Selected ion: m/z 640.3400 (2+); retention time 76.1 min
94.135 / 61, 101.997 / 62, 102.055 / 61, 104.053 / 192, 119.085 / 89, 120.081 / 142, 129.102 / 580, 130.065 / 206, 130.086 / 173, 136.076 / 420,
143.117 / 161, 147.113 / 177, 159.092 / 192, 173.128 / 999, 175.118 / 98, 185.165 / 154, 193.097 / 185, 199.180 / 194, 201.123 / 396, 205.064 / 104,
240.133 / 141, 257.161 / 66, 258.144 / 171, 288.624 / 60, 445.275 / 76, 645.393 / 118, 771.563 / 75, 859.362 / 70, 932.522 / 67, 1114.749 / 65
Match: SIM(+15.99)GVMSLGIQK
Assignment confidence: 80%
Next best: SIMGVM(+15.99)SLGIQK, probability 10%
The site of the modification is ambiguous.
Source protein: Phosphocarrier protein HPr (ptsH, O69250)
Position in protein: 46-57
Taxon: Priestia megaterium
Measured neutral mass: 1278.665 Da
Fragment matches for the first candidate: a(2) = 173.13, y(1)-H2O = 129.10, b(2) = 201.12, imm M = 104.05, y(1) = 147.11, y(1)-NH3 = 130.09, y(2)-NH3 = 258.14, y(6) = 645.39, internal M(+15.99)G = 205.06, y(4) = 445.28, y(9) = 932.52, y(2)-H2O = 257.16

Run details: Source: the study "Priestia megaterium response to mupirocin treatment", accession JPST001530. Source species: Priestia megaterium NBRC 15308 = ATCC 14581. Proteomic analysis of Priestia megaterium cells on a Q Exactive mass spectrometer. Sample conditions: strain: NBRC 15308 (ATCC 14581). For digestion, trypsin was used. Measured on Q Exactive.